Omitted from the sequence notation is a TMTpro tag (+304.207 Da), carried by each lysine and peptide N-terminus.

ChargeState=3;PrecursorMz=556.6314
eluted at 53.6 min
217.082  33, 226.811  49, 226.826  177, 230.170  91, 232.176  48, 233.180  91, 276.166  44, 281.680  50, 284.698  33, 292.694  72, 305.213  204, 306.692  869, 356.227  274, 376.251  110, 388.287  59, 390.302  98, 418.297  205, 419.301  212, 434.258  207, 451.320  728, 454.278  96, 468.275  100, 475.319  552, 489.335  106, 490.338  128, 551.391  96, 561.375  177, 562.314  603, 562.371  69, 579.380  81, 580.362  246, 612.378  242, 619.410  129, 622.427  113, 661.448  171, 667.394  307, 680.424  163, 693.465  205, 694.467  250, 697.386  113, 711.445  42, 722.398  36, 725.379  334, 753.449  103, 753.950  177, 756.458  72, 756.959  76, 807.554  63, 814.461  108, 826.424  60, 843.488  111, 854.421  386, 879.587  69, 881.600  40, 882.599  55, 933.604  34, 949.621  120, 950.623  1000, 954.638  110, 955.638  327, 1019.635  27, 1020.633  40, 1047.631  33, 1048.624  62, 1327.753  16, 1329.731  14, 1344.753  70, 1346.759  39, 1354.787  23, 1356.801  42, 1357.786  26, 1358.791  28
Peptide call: EQYEFSEK (0.99)
Molecular formula: C63[13C]14H116N12[15N]4O24; Mass error: +1.5 ppm; Source protein: Uncharacterized protein (Bd2361, Q6MKM7); Location: 232-239; Organism: Bdellovibrio bacteriovorus
Matched peaks: y1 451.32 | y2 580.36 | y3 667.39 | y4 814.46 | b1 434.26 | b2 562.31 | b3 725.38 | b4 854.42 | y2-H2O²⁺ 281.68 | a3 697.39 | a4 826.42 | tag ion 305.21

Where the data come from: The material is from Bdellovibrio bacteriovorus HD100. Conditions of this sample: strain: HD100 and K-12 MG1655; material: cell pellet; genotype: wild type; medium: Ca/HEPES buffer. Digest: trypsin. Measured on Orbitrap Fusion Lumos.